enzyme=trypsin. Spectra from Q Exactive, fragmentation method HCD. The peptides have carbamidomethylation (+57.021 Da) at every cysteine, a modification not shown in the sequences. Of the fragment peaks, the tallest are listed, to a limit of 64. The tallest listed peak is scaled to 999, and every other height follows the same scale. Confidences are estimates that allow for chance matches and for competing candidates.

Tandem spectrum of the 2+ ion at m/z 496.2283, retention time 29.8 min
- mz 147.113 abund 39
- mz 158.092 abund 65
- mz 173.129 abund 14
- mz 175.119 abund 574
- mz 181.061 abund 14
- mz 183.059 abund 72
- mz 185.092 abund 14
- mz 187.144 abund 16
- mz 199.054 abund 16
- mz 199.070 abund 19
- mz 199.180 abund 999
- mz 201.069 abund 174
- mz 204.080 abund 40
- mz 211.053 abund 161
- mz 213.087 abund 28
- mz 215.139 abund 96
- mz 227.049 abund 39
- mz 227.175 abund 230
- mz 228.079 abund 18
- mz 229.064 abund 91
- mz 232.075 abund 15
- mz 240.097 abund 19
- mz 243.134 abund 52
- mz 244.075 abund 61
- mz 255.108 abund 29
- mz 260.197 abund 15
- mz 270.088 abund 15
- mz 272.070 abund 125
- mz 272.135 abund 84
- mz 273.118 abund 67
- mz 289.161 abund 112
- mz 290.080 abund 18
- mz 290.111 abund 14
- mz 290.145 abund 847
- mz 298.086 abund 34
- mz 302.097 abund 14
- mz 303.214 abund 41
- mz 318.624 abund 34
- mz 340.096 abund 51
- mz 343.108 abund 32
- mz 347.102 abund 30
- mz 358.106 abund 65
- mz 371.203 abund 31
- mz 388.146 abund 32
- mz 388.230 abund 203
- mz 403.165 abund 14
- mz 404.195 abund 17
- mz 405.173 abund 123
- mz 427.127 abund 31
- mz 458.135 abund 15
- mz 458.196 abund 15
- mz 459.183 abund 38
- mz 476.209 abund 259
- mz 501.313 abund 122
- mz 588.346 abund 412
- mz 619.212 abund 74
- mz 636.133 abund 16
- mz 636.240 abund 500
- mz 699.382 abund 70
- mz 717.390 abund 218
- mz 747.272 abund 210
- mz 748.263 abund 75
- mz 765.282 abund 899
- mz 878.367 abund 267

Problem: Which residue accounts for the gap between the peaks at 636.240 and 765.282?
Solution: The distance between the peaks is 129.042, which fits the residue mass of glutamate (E), 129.043.

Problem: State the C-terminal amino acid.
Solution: R (arginine).

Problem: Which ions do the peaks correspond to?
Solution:
y1	175.119
y2	290.145
y3	405.173
y4	476.209
y5	636.240
y5^2+	318.624
y6	765.282
y7	878.367
b2	227.175
y1-17	158.092
y2-18	272.135
y2-17	273.118
y3-17	388.146
y4-18	458.196
y4-17	459.183
y5-17	619.212
y6-18	747.272
y6-17	748.263
a2	199.180
internal CA-28	204.080
internal LE-28	215.139
internal CA	232.075
internal LE	243.134
internal EC-18	272.070
internal EC	290.080
internal ADD	302.097
internal CAD	347.102
internal LEC	403.165

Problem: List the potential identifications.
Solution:
* LLECADDR: almost certain, 99%

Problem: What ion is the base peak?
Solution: The annotation at m/z 199.180 is a2, which stands for the first 2 residues (LL), charge 1+, minus CO.

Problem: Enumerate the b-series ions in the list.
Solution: b2.

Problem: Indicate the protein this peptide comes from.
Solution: Albumin (ALB, P02768), residues 274 to 281 (shared; other genes: 1).